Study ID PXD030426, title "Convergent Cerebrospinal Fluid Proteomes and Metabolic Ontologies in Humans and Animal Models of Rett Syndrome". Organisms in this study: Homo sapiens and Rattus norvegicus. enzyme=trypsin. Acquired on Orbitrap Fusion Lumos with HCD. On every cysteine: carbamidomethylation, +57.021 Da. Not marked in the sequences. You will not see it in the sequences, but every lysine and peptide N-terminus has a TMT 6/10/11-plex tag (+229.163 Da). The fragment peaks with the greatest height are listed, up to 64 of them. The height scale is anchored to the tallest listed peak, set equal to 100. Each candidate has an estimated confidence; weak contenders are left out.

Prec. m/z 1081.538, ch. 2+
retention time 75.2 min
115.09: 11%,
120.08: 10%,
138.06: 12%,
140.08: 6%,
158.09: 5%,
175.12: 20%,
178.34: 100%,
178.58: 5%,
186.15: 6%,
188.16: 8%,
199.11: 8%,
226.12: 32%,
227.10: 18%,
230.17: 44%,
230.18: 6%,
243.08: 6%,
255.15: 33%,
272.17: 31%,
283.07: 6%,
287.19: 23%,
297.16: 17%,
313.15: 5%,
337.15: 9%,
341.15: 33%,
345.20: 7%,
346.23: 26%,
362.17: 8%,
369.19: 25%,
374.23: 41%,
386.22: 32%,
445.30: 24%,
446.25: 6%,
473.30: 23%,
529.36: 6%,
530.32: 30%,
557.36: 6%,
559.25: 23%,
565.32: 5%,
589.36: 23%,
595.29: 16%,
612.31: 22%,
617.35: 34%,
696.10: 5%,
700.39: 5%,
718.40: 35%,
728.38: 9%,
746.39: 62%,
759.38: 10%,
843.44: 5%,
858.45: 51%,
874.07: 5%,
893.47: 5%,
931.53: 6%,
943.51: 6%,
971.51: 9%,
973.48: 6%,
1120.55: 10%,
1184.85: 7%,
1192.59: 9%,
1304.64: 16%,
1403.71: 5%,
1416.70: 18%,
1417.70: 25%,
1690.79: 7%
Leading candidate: GSVGSEPQAFDVFPENPR
P(correct): 0.99
Mods: only the fixed ones | Intensity explained: 77% | Protein match: Proline-rich transmembrane protein 3 (PRRT3, Q5FWE3) | Residues: 49-66 | Neutral mass: 2161.061 Da
Ions assigned: 175.12: y1, 272.17: y2, 386.22: y3, 612.31: y5, 759.38: y6, 858.45: y7, 973.48: y8, 1120.55: y9, 1416.70: y12, 287.19: b1, 374.23: b2, 473.30: b3, 530.32: b4, 617.35: b5, 746.39: b6, 843.44: b7, 971.51: b8, 1304.64: b11, 1403.71: b12, 158.09: y1-17, 255.15: y2-17, 369.19: y3-17, 595.29: y5-17, 728.38: b6-18, 346.23: a2, 445.30: a3, 589.36: a5, 718.40: a6, 943.51: a8, 199.11: int EP-28, 226.12: int PQ, 227.10: int EP, 297.16: int PQA, 341.15: int PEN, 362.17: int FDV, 559.25: int PQAFD, 120.08: imm. F, 230.17: cleaved tag, 1417.70: y12+i